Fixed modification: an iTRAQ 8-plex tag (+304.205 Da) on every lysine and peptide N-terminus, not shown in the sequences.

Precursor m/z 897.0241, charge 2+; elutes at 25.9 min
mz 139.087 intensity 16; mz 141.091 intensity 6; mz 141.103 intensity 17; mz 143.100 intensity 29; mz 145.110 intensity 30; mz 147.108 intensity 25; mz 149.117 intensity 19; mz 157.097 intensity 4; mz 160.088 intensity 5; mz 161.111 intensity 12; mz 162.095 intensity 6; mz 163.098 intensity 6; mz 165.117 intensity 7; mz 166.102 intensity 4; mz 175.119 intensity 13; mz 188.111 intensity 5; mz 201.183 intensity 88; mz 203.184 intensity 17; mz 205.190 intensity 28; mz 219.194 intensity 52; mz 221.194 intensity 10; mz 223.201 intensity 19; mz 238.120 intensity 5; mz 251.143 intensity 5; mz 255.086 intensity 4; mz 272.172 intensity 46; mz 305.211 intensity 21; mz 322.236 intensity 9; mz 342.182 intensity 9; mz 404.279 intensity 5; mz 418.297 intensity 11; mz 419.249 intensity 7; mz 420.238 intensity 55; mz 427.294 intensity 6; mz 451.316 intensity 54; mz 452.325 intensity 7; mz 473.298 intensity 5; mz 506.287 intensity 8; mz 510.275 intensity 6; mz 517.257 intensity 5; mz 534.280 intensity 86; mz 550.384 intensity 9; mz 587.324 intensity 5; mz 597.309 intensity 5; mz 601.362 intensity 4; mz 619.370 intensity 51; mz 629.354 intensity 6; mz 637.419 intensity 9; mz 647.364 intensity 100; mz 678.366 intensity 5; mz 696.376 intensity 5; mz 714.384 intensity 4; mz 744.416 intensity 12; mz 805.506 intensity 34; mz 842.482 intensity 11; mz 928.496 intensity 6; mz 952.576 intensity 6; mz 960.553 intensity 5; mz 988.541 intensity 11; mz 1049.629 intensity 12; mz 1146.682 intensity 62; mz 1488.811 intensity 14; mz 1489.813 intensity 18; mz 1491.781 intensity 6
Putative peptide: DNLPPFPASVK
How sure: 99%
Competing matches: n/a
Mods: only the fixed ones
Formula: C69[13C]14H133N19[15N]2O22
Theoretical neutral mass: 1792.0344 Da
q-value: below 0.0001
Measured neutral mass: 1792.034 Da
Marked peaks:
m/z 451.316: y(1)
m/z 550.384: y(2)
m/z 637.419: y(3)
m/z 805.506: y(5)
m/z 952.576: y(6)
m/z 1049.629: y(7)
m/z 1146.682: y(8)
m/z 420.238: b(1)
m/z 534.280: b(2)
m/z 647.364: b(3)
m/z 744.416: b(4)
m/z 988.541: b(6)
m/z 517.257: b(2)-NH3
m/z 629.354: b(3)-H2O
m/z 506.287: a(2)
m/z 619.370: a(3)
m/z 342.182: int. PPF
m/z 305.211: cleaved tag

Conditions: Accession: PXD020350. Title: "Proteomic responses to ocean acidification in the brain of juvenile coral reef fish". Derived from Acanthochromis polyacanthus. Conditions of this sample: material: whole brain; time: juvenile, 5 weeks old; extract: protein, tryptic peptides, SCX fractionated; mixed channels: control and elevated CO2 (short-term, long-term, inter-generational) for sensitive and tolerant parental phenotypes. Digestion enzyme: trypsin. Run on Q Exactive HF.